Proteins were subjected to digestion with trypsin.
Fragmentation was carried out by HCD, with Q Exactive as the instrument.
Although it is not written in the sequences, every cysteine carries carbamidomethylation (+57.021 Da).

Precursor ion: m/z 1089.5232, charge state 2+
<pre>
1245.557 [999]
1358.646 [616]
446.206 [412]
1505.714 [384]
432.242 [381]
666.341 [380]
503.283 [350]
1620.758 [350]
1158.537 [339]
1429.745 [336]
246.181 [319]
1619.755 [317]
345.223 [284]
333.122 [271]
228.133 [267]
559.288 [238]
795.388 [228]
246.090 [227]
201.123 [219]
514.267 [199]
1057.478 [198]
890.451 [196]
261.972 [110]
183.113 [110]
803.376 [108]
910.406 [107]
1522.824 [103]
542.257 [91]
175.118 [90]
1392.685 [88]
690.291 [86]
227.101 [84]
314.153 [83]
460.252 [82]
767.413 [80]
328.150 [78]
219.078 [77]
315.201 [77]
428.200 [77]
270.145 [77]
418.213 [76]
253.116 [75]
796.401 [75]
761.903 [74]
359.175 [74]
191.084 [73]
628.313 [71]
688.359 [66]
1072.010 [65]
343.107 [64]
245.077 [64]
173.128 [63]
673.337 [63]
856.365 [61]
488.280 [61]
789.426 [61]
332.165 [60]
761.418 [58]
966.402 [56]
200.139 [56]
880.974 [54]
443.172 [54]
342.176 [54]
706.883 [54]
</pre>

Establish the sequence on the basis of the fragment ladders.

The precursor ion (m/z 1089.5232, charge 2+) has a neutral mass of 2177.032 Da.

For the y series, read from the C-terminus and start from water plus a proton (19.018):
y2 246.181: +227.163 = a gap, perhaps K + V
y(n) 432.242: +186.061 = a gap, perhaps W, or A + D, or E + G
y(n) 503.283: +71.041 = A
y(n) 666.341: +163.058 = Y
y(n) 795.388: +129.047 = E
y(n) 910.406: +115.018 = D
y(n) 1057.478: +147.072 = F
y(n) 1158.537: +101.059 = T
y(n) 1245.557: +87.020 = S
y(n) 1358.646: +113.089 = L/I
y(n) 1505.714: +147.068 = F
y(n) 1619.755: +114.041 = N
The gap from the last y ion to the whole peptide (MH+) is 558.28, which corresponds to a stretch that the mass alone does not identify

The b series is read from the N-terminus and starts from a proton (1.007):
b2 201.123: +200.116 = a gap, perhaps L/I + S, or T + V
b3 332.165: +131.042 = M
b4 446.206: +114.041 = N
b5 559.288: +113.082 = L/I
b6 673.337: +114.049 = N

What the steps support is [200.116 Da]MNLNFLSTFDEYA[186.061 Da][227.163 Da]; they leave the rest open. Leu and Ile weigh the same, so both are written L.

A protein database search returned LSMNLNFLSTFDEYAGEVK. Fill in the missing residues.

- LS: calculated 200.116, observed 200.116
- GE: calculated 186.064, observed 186.061
- VK: calculated 227.163, observed 227.163
The whole peptide comes to 2177.035 Da, against 2177.032 measured.

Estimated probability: 0.99
Annotation:
173.128: a2
183.113: b2-H2O
191.084: internal SM-CO
200.139: internal NL-CO
201.123: b2
219.078: internal SM
228.133: internal NL
245.077: internal DE
246.090: internal MN
246.181: y2
314.153: b3-H2O
332.165: b3
333.122: internal SMN
342.176: internal NLN
359.175: internal MNL
418.213: a4
428.200: b4-H2O
432.242: y4
446.206: b4
503.283: y5
542.257: b5-NH3
559.288: b5
666.341: y6
673.337: b6
795.388: y7
803.376: b7-NH3
910.406: y8
1057.478: y9
1158.537: y10
1245.557: y11
1358.646: y12
1505.714: y13
1619.755: y14
1620.758: y14 13C